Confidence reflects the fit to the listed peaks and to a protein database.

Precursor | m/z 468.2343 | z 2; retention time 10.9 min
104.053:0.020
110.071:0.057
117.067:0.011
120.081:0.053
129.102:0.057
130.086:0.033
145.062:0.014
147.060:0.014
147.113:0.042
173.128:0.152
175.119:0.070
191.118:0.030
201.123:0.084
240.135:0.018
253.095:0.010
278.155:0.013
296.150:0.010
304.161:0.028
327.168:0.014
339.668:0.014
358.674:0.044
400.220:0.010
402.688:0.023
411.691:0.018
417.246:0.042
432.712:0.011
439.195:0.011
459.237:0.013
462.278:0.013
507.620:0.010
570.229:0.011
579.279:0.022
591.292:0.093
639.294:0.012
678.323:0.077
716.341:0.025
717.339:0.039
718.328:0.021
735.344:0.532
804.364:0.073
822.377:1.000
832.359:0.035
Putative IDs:
  ISGSC[+71.0371]IER (confidence 90%)
Chemical formula: C37H66N12O14S | Monoisotopic mass: 934.4542 Da | Bond coverage: 7 of 7 | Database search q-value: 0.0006 | Source protein: Ribose-phosphate pyrophosphokinase (prs, B2UL20) | Location: 259-266 | Protein's organism: Akkermansia muciniphila
Peaks accounted for: 175.119 is y1+; 304.161 is y2+; 417.246 is y3+; 591.292 is y4+; 296.150 is y4++; 678.323 is y5+; 339.668 is y5++; 735.344 is y6+; 822.377 is y7+; 411.691 is y7++; 201.123 is b2+; 400.220 is y3-NH3+; 717.339 is y6-H2O+; 804.364 is y7-H2O+; 402.688 is y7-H2O++; 240.135 is b3-H2O+; 327.168 is b4-H2O+; 173.128 is a2+; 117.067 is int SG-CO; 145.062 is int SG

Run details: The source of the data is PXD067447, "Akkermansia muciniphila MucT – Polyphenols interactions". The biological source of the sample is Akkermansia muciniphila ATCC BAA-835. Enzyme used for proteolysis: trypsin. Spectra from Orbitrap Exploris 480, fragmentation method HCD.